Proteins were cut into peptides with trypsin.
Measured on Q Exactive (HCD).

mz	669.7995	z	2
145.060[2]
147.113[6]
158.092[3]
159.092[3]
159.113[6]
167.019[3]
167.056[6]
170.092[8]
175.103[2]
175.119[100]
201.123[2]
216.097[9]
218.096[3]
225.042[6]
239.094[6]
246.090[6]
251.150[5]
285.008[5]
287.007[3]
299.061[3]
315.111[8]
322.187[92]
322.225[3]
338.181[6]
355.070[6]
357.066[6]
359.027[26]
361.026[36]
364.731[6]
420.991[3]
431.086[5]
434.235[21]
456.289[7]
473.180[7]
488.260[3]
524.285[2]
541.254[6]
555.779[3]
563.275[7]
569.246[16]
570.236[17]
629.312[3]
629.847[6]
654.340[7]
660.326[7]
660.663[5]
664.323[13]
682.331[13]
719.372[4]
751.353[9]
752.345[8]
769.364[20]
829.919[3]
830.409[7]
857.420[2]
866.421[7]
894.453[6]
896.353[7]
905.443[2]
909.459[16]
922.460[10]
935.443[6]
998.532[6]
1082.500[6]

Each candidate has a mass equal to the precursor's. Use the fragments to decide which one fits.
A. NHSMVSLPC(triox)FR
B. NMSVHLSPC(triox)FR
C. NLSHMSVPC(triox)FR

B, that is, NMSVHLSPC(triox)FR. Counting the matched b and y ions gives 7 for A, 9 for B and 6 for C.

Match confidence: 0.90
Annotated peaks: [(175.119, "y1"), (322.187, "y2"), (473.180, "y3"), (570.236, "y4"), (246.090, "b2"), (569.246, "b5"), (682.331, "b6"), (769.364, "b7"), (866.421, "b8"), (158.092, "y1-NH3"), (315.111, "b3-H2O"), (664.323, "b6-H2O"), (751.353, "b7-H2O"), (752.345, "b7-NH3"), (218.096, "a2"), (541.254, "a5"), (654.340, "a6"), (201.123, "internal LS"), (251.150, "internal HL"), (338.181, "internal HLS")]